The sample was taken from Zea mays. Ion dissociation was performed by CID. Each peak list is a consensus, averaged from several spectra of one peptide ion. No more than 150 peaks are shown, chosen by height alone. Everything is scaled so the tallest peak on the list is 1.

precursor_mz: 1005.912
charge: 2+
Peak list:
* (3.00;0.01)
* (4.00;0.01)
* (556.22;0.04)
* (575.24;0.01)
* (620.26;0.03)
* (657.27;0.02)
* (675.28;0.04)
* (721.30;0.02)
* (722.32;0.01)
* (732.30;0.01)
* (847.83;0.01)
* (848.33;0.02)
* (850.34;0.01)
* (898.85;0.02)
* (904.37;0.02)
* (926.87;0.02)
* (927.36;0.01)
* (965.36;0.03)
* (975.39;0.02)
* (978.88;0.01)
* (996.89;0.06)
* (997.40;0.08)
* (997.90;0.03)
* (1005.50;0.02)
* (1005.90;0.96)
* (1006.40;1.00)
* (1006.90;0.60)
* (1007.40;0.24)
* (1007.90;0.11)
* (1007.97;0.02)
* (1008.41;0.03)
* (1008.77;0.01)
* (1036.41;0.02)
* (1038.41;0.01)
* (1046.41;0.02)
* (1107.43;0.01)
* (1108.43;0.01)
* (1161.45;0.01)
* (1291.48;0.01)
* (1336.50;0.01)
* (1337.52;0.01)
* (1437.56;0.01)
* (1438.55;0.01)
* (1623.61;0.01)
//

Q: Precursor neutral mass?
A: From (m/z − 1.00728) × 2 we get 2009.809 Da.

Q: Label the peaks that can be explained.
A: 620.26 y(5) | 721.30 y(6) | 850.34 y(7) | 965.36 y(8) | 1036.41 y(9) | 1107.43 y(10) | 1336.50 y(13) | 1437.56 y(14) | 1623.61 y(16) | 847.83 y(17)^2+ | 926.87 y(19)^2+ | 675.28 b(8) | 732.30 b(9) | 975.39 b(12) | 1046.41 b(13) | 1161.45 b(14) | 556.22 b(7)-H2O | 657.27 b(8)-H2O | 996.89 parent-H2O^2+ | 997.40 parent-NH3^2+ | 1005.90 parent^2+ | 722.32 y(6) isotope | 997.90 parent-NH3^2+ isotope | 1006.40 parent^2+ isotope | 1006.90 parent^2+ 2nd isotope | 1007.40 parent^2+ 3rd isotope | 1108.43 y(10) isotope | 1337.52 y(13) isotope | 1438.55 y(14) isotope

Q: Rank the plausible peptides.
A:
1) GTGTAGETGGDAADETGWDDK [0.99]

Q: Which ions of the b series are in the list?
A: b8, b9, b12, b13 and b14.

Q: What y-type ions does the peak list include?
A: y5, y6, y7, y8, y9, y10, y13, y14, y16, y17 and y19.

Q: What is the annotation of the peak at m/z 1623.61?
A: The ion y(16) accounts for m/z 1623.61: the last 16 residues (GETGGDAADETGWDDK), charge 1+.